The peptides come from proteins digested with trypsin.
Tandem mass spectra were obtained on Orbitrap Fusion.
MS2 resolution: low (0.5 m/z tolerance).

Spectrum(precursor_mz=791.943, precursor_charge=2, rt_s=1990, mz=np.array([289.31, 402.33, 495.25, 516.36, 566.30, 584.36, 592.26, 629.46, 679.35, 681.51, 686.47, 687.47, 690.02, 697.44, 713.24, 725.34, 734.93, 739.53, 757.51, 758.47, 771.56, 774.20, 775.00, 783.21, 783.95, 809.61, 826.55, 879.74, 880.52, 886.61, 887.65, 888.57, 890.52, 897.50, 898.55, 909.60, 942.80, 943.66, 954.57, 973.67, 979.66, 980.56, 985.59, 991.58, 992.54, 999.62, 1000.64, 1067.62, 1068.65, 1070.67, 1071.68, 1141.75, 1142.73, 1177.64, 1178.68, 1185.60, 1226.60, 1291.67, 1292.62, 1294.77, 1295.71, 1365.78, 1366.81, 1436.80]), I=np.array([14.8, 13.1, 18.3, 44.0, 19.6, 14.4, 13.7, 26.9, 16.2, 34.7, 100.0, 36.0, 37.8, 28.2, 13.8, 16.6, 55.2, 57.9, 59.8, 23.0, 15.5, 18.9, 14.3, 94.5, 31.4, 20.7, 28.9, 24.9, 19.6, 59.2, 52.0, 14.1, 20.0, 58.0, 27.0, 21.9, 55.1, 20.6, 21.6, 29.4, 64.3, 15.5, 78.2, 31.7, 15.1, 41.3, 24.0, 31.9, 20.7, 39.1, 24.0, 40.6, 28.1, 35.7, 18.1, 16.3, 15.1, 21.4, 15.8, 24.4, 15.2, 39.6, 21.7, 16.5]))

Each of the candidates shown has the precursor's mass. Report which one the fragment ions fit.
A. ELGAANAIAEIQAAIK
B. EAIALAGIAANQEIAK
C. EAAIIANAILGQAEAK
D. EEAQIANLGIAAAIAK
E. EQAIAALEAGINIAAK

Best fit: E

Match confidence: secure
Marked peaks: {"686.47": "y_7", "783.21": "parent-H2O^2", "757.51": "y_8", "886.61": "y_9", "897.50": "b_9", "516.36": "y_5", "999.62": "y_10", "1141.75": "y_12", "1365.78": "b_14", "1070.67": "y_11", "687.47": "y_7 13C", "1067.62": "b_11", "826.55": "b_8", "697.44": "b_7", "1142.73": "y_12 13C", "898.55": "b_9 13C", "629.46": "y_6", "1294.77": "b_13", "1000.64": "y_10 13C", "1071.68": "y_11 13C", "758.47": "y_8 13C", "1366.81": "b_14 13C", "954.57": "b_10", "1068.65": "b_11 13C", "566.30": "b_6-H2O", "495.25": "b_5-H2O", "1436.80": "b_15", "679.35": "b_7-H2O", "1295.71": "b_13 13C", "289.31": "y_3", "584.36": "b_6", "402.33": "y_4"}